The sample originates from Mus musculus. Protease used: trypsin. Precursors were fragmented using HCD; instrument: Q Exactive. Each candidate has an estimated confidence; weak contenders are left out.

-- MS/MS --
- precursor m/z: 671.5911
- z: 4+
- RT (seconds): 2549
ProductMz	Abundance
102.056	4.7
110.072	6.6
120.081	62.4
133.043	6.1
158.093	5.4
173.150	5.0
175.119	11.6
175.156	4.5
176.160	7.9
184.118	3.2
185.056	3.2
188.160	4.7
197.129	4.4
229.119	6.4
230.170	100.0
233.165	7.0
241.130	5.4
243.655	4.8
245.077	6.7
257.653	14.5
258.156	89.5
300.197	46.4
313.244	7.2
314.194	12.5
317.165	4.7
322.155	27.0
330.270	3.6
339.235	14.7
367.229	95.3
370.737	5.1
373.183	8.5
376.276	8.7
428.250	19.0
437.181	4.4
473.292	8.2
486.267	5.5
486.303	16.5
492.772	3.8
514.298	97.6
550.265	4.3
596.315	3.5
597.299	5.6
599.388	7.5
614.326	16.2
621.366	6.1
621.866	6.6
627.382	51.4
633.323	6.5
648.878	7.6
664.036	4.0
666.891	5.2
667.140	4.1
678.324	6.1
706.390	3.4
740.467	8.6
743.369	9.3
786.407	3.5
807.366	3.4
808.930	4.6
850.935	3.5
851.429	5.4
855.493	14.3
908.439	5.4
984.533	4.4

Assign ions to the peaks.
230.170 (tag ion), 514.298 (b2), 367.229 (b1), 258.156 (y2-CH4SO), 120.081 (F immonium), 627.382 (b3), 322.155 (y2), 428.250 (b5++), 486.303 (a2), 614.326 (y5-CH4SO), 339.235 (a1), 257.653 (b2++), 855.493 (b5), 314.194 (b3++), 175.119 (y1), 743.369 (y6-CH4SO), 740.467 (b4), 373.183 (y3-CH4SO), 473.292 (int. DK(+229.16)), 599.388 (a3), 245.077 (int. DE), 110.072 (H immonium), 633.323 (int. C(+57.02)DK(+229.16)), 229.119 (int. LD), 133.043 (C(cam) immonium), 678.324 (y5), 486.267 (y4-CH4SO), 158.093 (y1-NH3), 370.737 (b4++), 102.056 (E immonium), 808.930 (b9++), 984.533 (b6), 437.181 (y3), 550.265 (y4), 492.772 (b6++), 807.366 (y6), 184.118 (b1++)

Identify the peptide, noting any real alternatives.
(+229.16)-HFILDEC(+57.02)DK(+229.16)M(+15.99)LEQLDM(+15.99)R, 0.99

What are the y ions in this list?
y1, y2, y3, y4, y5 and y6.

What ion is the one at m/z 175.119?
m/z 175.119 is assigned as y1, that is, the last residue (R), charge 1+.

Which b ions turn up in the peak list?
b1, b2, b3, b4, b5, b6 and b9.